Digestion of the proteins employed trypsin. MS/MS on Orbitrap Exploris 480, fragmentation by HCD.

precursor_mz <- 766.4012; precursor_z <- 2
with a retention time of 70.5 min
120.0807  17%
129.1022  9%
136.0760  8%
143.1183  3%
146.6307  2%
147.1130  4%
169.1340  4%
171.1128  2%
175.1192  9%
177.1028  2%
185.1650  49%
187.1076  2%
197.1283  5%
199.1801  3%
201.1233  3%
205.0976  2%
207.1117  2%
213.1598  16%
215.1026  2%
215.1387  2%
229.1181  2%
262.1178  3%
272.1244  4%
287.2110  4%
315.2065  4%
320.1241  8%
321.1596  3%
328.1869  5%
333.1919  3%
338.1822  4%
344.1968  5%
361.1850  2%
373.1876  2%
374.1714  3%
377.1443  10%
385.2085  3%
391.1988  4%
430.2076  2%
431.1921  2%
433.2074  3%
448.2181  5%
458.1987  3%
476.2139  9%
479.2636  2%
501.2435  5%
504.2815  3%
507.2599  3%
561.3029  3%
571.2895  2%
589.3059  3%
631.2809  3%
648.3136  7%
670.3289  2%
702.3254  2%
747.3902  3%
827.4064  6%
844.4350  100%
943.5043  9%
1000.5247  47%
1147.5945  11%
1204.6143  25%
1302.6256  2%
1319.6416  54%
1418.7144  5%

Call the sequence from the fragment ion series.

The neutral mass is 1530.788 Da for the 2+ precursor at m/z 766.4012.

y-ion ladder, read starting at the C-terminus, from H2O plus a proton (19.018):
y1 175.1192: +156.1014 = R
y2 338.1822: +163.0630 = Y
y3 501.2435: +163.0613 = Y
y4 648.3136: +147.0701 = F
y5 747.3902: +99.0766 = V
y6 844.4350: +97.0448 = P
y7 943.5043: +99.0693 = V
y8 1000.5247: +57.0204 = G
y9 1147.5945: +147.0698 = F
y10 1204.6143: +57.0198 = G
y11 1319.6416: +115.0273 = D
y12 1418.7144: +99.0728 = V
Spacing between the final y ion and MH+: 113.08 = L/I

Beginning at a proton (1.007), read the b ions from the N-terminus:
b2 213.1598: +212.1525 = a gap consistent with L/I + V
b3 328.1869: +115.0271 = D
b4 385.2085: +57.0216 = G

Result: IVDGFGVPVFYYR, 1530.787 Da (calculated). Note that the steps do not separate L from I.

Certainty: near certain
Fragment matches: 175.12 (y(1)), 338.18 (y(2)), 501.24 (y(3)), 648.31 (y(4)), 747.39 (y(5)), 844.44 (y(6)), 943.50 (y(7)), 1000.52 (y(8)), 1147.59 (y(9)), 1204.61 (y(10)), 1319.64 (y(11)), 1418.71 (y(12)), 213.16 (b(2)), 328.19 (b(3)), 385.21 (b(4)), 321.16 (y(2)-NH3), 827.41 (y(6)-NH3), 1302.63 (y(11)-NH3), 571.29 (b(6)-H2O), 185.17 (a(2)), 169.13 (internal VP-CO), 177.10 (internal GF-CO), 187.11 (internal VD-CO), 197.13 (internal VP), 205.10 (internal GF), 215.10 (internal VD), 262.12 (internal GFG), 272.12 (internal VDG), 320.12 (internal DGF), 344.20 (internal PVF), 361.19 (internal GFGV), 377.14 (internal DGFG), 507.26 (internal PVFY), 120.08 (Imm-F), 136.08 (Imm-Y)